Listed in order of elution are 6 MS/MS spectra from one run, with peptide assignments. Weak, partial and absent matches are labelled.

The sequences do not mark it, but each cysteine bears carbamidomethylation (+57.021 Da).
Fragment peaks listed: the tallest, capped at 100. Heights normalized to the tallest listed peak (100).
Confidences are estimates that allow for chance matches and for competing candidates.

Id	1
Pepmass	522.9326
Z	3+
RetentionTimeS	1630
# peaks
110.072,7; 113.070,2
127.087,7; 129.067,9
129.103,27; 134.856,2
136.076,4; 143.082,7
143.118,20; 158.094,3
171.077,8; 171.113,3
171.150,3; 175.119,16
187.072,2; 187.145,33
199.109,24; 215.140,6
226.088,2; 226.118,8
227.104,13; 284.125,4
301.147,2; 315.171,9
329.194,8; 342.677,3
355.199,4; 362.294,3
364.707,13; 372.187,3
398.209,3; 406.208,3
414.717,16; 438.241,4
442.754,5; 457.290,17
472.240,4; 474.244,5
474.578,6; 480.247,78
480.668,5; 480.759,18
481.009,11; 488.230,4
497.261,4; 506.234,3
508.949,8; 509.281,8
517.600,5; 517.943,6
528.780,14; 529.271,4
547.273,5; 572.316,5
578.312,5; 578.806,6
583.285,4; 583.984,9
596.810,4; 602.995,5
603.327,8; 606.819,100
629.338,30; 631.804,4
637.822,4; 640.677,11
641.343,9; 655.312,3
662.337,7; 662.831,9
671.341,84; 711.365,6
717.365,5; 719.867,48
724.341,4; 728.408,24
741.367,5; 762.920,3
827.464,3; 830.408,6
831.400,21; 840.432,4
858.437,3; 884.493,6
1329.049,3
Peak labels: 110.072: imm H, 129.067: b2, 158.094: y1-NH3, 175.119: y1, 226.118: b3, 284.125: int PEG, 406.208: y6-NH3^2+, 414.717: y6^2+, 480.247: y12^3+, 528.780: y8^2+, 578.312: y9^2+, 606.819: y10^2+, 662.337: y11-H2O^2+, 662.831: y11-NH3^2+, 671.341: y11^2+, 719.867: y12^2+
Putative peptide: GAPEGVIDRCTHVR, strong
Modified residues: only the fixed ones | Mass error: +1.7 ppm | Bonds covered: 7 of 13 | Order taken from the database: G1-A2, I7-D8, R9-V13

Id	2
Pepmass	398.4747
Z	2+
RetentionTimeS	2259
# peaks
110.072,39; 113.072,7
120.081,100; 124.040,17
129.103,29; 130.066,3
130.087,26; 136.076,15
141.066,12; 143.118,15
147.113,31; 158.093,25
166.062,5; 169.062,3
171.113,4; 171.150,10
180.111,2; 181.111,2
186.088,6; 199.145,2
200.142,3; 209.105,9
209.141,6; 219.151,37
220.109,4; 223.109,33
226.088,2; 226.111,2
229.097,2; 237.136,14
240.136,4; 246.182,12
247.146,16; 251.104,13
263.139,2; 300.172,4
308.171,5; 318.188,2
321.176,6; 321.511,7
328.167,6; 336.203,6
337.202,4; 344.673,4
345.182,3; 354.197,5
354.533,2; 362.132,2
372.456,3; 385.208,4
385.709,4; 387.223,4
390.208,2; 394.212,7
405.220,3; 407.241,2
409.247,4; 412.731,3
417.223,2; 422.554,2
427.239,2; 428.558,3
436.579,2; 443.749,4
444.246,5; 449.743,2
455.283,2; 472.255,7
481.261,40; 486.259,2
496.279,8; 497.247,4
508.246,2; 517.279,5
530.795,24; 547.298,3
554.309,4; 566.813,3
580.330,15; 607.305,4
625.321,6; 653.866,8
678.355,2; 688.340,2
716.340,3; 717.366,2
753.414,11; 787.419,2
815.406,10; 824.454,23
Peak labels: -
Putative peptide: unidentified

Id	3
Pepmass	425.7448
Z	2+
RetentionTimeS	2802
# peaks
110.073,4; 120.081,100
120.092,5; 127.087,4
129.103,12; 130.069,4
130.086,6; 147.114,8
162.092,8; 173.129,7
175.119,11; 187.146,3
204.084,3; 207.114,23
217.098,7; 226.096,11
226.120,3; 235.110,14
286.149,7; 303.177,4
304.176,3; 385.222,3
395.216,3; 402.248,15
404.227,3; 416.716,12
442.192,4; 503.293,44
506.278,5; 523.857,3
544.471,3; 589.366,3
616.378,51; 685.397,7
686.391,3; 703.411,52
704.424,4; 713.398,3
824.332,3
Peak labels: 120.081: imm F, 175.119: y1, 207.114: a2, 217.098: b2-H2O, 235.110: b2, 286.149: y2-NH3, 303.177: y2, 385.222: y3-NH3, 402.248: y3, 503.293: y4, 616.378: y5, 685.397: y6-H2O, 686.391: y6-NH3, 703.411: y6
Putative peptide: FSLTVQR, very strong
Modified residues: none | Mass error: +4.9 ppm | Bonds covered: 6 of 6 | Order taken from the database: none

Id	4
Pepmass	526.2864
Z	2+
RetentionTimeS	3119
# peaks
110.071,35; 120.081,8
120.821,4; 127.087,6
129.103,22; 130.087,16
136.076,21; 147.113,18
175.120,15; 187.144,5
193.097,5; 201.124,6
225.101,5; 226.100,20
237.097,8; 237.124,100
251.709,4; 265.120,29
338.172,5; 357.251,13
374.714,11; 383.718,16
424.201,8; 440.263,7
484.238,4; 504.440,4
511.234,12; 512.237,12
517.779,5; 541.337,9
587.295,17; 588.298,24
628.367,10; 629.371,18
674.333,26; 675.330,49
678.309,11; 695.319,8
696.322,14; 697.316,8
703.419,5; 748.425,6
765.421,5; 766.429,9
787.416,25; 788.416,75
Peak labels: 110.071: imm H, 129.103: y1-H2O, 130.087: y1-NH3, 147.113: y1, 357.251: y3, 424.201: b3, 511.234: b4, 517.779: precursor-NH3^2+, 541.337: y5, 628.367: y6, 695.319: b6, 765.421: y7
Putative peptide: [Acetyl]-MLHSPSPLK, strong
Modified residues: acetylation on the N-terminus | Mass error: +4.8 ppm | Bonds covered: 5 of 8 | Order taken from the database: M1-L2, P5-S6, P7-L8

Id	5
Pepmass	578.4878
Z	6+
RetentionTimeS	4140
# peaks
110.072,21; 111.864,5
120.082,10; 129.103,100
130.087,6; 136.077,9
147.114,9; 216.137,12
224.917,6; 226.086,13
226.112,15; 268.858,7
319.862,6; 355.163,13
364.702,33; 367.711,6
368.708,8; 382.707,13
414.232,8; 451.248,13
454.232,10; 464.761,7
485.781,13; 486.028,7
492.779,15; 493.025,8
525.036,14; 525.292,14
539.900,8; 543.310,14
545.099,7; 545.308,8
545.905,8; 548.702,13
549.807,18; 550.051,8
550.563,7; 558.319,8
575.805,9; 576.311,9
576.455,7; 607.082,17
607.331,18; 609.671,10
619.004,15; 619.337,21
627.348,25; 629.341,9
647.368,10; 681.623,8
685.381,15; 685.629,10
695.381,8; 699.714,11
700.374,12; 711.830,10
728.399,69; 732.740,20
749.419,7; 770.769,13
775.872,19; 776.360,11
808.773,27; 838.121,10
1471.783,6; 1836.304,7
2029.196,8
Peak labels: -
Putative peptide: no peptide assigned

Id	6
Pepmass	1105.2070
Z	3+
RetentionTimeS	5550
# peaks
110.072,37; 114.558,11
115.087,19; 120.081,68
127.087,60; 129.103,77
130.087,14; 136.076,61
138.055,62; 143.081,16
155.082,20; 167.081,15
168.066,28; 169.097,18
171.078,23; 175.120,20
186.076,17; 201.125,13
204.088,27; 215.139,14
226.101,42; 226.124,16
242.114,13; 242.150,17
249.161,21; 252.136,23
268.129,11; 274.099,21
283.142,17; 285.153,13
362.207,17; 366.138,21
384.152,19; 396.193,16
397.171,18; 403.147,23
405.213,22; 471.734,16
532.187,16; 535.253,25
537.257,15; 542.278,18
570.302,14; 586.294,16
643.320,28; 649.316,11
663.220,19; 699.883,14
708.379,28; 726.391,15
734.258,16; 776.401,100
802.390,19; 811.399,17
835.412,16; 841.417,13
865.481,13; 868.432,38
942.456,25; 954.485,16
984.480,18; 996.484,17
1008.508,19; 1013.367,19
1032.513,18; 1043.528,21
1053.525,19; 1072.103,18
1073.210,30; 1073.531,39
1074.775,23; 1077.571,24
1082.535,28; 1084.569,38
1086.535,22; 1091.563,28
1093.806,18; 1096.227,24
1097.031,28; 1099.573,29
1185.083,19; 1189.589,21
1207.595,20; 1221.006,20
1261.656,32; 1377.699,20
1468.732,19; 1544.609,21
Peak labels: -
Putative peptide: no reliable match

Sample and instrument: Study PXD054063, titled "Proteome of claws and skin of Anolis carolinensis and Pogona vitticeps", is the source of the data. The study covers Anolis carolinensis and Pogona vitticeps. Sample conditions: material: back skin. Enzymatic digestion was performed using trypsin. MS instrument: Orbitrap Exploris 480 | fragmentation: HCD.